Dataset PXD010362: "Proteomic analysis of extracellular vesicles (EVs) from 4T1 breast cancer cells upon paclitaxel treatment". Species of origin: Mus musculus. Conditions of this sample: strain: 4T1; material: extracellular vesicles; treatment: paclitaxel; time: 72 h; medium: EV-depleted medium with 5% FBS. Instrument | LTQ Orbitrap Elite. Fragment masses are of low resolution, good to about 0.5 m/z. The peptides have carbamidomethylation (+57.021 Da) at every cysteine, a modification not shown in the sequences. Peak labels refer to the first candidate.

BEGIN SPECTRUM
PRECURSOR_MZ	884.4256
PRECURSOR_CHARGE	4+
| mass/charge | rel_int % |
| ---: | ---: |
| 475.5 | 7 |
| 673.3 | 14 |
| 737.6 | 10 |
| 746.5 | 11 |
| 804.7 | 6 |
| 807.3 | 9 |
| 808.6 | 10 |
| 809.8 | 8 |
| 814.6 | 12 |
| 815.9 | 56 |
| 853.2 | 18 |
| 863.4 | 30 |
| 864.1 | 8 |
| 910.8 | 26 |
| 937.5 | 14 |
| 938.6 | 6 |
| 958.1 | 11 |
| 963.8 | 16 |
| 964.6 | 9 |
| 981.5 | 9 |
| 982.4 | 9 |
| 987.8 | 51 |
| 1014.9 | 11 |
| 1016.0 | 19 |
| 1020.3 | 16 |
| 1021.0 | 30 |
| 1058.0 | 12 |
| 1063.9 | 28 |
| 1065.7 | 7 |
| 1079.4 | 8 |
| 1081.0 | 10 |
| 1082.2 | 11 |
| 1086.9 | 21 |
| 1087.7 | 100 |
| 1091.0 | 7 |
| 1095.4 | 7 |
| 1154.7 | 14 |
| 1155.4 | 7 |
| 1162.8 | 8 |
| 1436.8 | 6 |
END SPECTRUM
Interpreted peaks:
y4 475.5
y6 737.6
b14++ 804.7
b7 807.3
y7 808.6
y21+++ 814.6
y22+++ 853.2
y8 937.5
y8 iso1 938.6
y25+++ 963.8
y27+++ 1020.3
b27+++ 1021.0
y9 1065.7
y19++ 1079.4
b19-H2O++ or y29-H2O+++ 1081.0
b29+++ 1087.7
Peptide call: YLAEVACGDDRKQTIENSQGAYQEAFDISKK - 99%
PTMs: only the fixed ones | Molecular formula: C151H236N42O54S | Calculated mass: 3533.6733 Da | Precursor error: +0.0 ppm | Explained intensity: 41% | Protein's organism: Mus musculus | Stretches of unproven order: Y1-E4, V5-A6, G8-D9, R11-K12, Q13-T14, I15-Y22, F26-D27, I28-S29